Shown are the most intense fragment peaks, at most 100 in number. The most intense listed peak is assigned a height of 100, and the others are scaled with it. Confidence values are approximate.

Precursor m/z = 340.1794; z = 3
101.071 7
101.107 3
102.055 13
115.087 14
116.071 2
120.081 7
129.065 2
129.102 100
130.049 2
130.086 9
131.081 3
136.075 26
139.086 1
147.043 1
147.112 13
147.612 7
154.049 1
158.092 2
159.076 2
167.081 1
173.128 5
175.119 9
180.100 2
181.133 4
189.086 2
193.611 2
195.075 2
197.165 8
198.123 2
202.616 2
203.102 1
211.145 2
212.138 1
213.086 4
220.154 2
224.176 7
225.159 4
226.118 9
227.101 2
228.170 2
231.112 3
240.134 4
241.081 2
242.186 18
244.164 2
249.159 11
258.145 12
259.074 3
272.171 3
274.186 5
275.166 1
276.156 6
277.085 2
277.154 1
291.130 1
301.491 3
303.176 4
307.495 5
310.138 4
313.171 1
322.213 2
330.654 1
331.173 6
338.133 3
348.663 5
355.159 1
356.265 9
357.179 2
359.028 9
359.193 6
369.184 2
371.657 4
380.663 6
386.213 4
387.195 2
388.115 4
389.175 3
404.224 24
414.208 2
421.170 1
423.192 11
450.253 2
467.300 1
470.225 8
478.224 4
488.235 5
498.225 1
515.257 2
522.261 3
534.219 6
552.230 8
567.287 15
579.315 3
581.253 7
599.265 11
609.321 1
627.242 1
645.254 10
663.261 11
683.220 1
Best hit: KLPQEM(ox)EK [0.99]
Modified residues: oxidation on M6; Chemical formula: C43H75N11O15S; Share of listed intensity explained: 44%; Measured neutral mass: 1017.516 Da; Order not shown by the fragments: K1-L2, P3-Q4
Assignments: 101.071 = imm(Q) | 101.107 = a1 | 102.055 = imm(E) | 129.102 = y1-H2O | 130.086 = y1-NH3 | 147.112 = y1 | 224.176 = b2-H2O | 225.159 = b2-NH3 | 242.186 = b2 | 258.145 = y2-H2O | 276.156 = y2 | 322.213 = b3-NH3 | 355.159 = internal-PQE | 357.179 = y6-CH4SO++ | 359.193 = y3-CH4SO | 380.663 = y6-NH3++ | 389.175 = y6++ | 423.192 = y3 | 467.300 = b4 | 488.235 = y4-CH4SO | 534.219 = y4-H2O | 552.230 = y4 | 579.315 = b5-NH3 | 663.261 = y5-NH3

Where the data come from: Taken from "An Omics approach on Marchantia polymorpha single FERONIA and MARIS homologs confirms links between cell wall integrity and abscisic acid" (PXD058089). Sample: Marchantia polymorpha. Sample details: run type: fraction series; material: thallus with rhizoids; pooled conditions: Tak-1, Tak-2, Mpfer-1, Mpmri-1; extract: strong cation exchange fractionation; fraction: SCX fraction 7. Proteolysis was carried out with trypsin. Instrument and fragmentation method: Q Exactive Plus, HCD.